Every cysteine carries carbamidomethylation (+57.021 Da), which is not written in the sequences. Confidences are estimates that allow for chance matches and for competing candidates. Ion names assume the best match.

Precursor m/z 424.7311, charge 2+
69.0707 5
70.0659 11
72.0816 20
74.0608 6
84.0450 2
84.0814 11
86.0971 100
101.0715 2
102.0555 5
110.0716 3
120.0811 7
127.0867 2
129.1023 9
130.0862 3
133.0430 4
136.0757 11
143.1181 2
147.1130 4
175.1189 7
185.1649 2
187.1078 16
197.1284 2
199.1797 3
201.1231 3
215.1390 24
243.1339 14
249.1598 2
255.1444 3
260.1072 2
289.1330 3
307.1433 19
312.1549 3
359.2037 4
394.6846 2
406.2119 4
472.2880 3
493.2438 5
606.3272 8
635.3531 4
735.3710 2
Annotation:
72.0816 Imm-V
84.0450 Imm-E-H2O
84.0814 Imm-K-NH3
86.0971 Imm-L/I
102.0555 Imm-E
129.1023 y1-H2O
130.0862 y1-NH3
133.0430 Imm-C(cam)
147.1130 y1
187.1078 internal-SV
201.1231 internal-LS
215.1390 a2
243.1339 b2
260.1072 internal-VC
289.1330 y2-H2O
307.1433 y2
406.2119 y3
493.2438 y4
606.3272 y5
735.3710 y6
Best match: IELSVCK, probability 0.99
Formula: C36H65N9O12S

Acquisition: Proteins were subjected to digestion with trypsin. The mass spectrometer used was Q Exactive HF, with HCD as the fragmentation method.